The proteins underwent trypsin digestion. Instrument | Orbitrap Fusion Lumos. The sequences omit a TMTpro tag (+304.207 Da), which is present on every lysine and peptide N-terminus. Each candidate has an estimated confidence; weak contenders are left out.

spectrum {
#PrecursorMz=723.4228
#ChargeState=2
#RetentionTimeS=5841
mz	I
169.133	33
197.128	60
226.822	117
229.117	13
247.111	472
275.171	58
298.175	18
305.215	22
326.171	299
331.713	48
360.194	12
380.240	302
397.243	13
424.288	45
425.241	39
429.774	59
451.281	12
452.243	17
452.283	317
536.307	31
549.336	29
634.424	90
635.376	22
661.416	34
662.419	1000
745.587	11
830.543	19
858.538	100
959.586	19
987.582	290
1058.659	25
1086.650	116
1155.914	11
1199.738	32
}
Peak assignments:
* 169.133 = int. PV-CO
* 197.128 = int. PV
* 229.117 = int. VE
* 247.111 = y2
* 305.215 = cleaved tag
* 326.171 = int. PVE
* 360.194 = y3
* 424.288 = a1
* 425.241 = int. PVEV
* 452.283 = b1
* 536.307 = int. PLPVE
* 549.336 = b2
* 634.424 = a3
* 635.376 = int. PLPVEV
* 662.419 = b3
* 830.543 = a5
* 858.538 = b5
* 959.586 = a6
* 987.582 = b6
* 1058.659 = a7
* 1086.650 = b7
* 1199.738 = b8
Likeliest peptide: FPLPVEVIPM
How sure: confident
Calculated mass: 1444.8324 Da
Precursor error: -1.0 ppm
Share of listed intensity explained: 81%
Cleavages seen: 7 of 9
Neutral mass: 1444.831 Da